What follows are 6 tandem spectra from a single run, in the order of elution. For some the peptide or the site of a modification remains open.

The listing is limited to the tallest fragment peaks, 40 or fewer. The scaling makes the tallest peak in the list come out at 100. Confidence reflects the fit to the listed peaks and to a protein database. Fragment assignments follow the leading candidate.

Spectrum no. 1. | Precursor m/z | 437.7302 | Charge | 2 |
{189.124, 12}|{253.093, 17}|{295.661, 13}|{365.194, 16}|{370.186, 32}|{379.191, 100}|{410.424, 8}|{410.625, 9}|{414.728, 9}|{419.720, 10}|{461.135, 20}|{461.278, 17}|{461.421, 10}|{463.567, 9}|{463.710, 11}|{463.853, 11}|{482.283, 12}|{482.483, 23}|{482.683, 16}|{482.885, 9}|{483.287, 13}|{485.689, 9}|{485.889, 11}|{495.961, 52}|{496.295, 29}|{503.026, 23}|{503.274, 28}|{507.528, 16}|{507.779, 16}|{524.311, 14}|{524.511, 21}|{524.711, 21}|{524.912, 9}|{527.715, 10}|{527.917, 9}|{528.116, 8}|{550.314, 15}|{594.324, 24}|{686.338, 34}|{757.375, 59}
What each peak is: y(2) (189.124); b(8)-18^2+ (370.186); b(8)^2+ (379.191); b(7) (686.338); b(8) (757.375)
First choice: GRWGSAAAV [more likely than not]

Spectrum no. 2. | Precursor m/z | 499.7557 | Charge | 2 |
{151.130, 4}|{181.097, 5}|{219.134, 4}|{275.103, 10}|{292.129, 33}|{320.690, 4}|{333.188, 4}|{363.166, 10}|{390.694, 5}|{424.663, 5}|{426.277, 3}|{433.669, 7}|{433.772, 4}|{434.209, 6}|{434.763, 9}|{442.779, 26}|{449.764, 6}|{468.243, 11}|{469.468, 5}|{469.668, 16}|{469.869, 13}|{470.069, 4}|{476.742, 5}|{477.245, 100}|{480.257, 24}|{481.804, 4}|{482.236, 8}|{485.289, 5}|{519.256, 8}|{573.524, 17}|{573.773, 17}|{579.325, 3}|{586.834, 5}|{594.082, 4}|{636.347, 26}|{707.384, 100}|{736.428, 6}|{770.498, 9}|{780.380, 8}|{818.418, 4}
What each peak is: b(2)-17 (275.103); b(2) (292.129); y(3) (333.188); b(3) (363.166); y(4) (480.257); b(5) (519.256); y(5) (579.325); y(6) (636.347); y(7) (707.384); y(8)-17 (818.418)
First choice: YQAGVFASR [almost certain]
Chemical formula: C45H67N13O13; Calculated mass: 997.4981 Da; Intensity explained: 41%

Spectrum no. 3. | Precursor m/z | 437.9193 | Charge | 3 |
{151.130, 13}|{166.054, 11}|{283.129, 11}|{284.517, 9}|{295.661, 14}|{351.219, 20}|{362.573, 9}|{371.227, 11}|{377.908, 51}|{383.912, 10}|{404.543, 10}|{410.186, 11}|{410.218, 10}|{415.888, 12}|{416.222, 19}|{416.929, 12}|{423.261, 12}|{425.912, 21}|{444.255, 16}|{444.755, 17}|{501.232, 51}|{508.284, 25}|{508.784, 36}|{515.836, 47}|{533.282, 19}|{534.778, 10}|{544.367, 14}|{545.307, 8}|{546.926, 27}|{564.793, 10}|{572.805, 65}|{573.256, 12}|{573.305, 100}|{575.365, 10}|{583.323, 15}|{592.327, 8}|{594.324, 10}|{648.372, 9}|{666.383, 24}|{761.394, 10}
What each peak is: y(3) (423.261); b(4) (533.282); b(9)^2+ (583.323); y(5)-18 (648.372); y(5) (666.383); b(6) (761.394)
First choice: QRFTIDKYLK [highly likely]
Chemical formula: C61H98N16O16; Calculated mass: 1310.7347 Da; Intensity explained: 11%

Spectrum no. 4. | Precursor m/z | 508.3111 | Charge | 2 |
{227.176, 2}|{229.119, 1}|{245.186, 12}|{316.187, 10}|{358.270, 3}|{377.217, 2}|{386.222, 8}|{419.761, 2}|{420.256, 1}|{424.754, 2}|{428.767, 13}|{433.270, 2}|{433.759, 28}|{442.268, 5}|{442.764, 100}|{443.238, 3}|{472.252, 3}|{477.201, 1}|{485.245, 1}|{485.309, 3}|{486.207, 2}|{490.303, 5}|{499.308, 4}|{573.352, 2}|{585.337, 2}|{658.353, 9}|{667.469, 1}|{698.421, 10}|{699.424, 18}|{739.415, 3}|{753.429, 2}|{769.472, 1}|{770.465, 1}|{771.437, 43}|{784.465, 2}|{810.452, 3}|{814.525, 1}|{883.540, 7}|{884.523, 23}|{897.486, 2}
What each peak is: y(2)-18 (227.176); internal-LD (229.119); y(2) (245.186); y(3) (358.270); b(7)-18^2+ (377.217); b(7)^2+ (386.222); b(8)-18^2+ (433.759); b(8)^2+ (442.764); b(4) (472.252); precursor-18^2+ (499.308); b(6) (658.353); b(7)-18 (753.429); b(7) (771.437); b(8) (884.523)
First choice: SRLDSVLLL [almost certain]
Chemical formula: C45H82N12O14; Calculated mass: 1014.6073 Da; Intensity explained: 70%

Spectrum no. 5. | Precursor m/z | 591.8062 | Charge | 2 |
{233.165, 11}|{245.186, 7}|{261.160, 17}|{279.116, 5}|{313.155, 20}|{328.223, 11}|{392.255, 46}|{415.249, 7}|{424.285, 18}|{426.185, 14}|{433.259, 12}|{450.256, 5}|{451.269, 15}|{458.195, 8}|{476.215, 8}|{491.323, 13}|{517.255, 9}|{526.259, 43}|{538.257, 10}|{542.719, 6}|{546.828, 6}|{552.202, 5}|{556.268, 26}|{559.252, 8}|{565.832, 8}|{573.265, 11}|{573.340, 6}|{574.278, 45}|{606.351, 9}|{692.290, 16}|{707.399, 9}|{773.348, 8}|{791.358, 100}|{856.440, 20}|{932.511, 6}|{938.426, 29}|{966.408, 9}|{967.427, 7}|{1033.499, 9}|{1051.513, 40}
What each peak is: internal-FL-28 (233.165); y(2) (245.186); internal-FL (261.160); y(3) (392.255); b(4) (476.215); y(4) (491.323); b(5)-18 (559.252); y(5) (606.351); b(6) (692.290); y(6) (707.399); b(7)-18 (773.348); b(7) (791.358); y(8) (932.511); b(8) (938.426); b(9)-18 (1033.499); b(9) (1051.513)
First choice: SYPQTDVFLI [almost certain]
Chemical formula: C56H83N11O17; Calculated mass: 1181.5968 Da; Intensity explained: 51%

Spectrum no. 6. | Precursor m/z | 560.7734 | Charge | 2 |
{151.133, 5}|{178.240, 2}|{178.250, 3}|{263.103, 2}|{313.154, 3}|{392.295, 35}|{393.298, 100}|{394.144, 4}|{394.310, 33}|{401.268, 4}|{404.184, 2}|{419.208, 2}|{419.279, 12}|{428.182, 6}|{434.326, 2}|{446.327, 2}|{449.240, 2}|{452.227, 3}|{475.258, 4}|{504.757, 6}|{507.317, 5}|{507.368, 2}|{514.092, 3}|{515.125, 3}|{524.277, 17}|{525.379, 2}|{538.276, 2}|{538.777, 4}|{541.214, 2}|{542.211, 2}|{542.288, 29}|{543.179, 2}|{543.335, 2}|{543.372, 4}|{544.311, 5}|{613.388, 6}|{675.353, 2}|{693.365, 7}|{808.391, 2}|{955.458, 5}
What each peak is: y(2) (313.154); y(3) (428.182); b(4) (449.240); y(4)-18 (541.214); b(5)-18 (544.311); b(6)-18 (675.353); b(6) (693.365); b(7) (808.391); b(8) (955.458)
First choice: IYATIMDFF [highly likely]
Chemical formula: C55H77N9O14S; Calculated mass: 1119.5311 Da; Intensity explained: 10%

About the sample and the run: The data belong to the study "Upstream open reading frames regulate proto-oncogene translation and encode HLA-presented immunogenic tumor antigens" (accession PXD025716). The biological material was derived from Homo sapiens. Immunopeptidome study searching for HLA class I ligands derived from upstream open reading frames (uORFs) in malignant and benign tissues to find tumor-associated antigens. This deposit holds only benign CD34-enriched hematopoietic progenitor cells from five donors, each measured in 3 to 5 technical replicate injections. Sample details: material: CD34-enriched hematopoietic progenitor cells from mobilized blood; clinical group: benign (no hematological malignancy); extract: HLA class I peptides (W6/32 immunoaffinity); method: nano-LC-MS/MS, Orbitrap Fusion Lumos, CID, positive. The workflow contained no protease digestion step. The experiment used CID for fragmentation.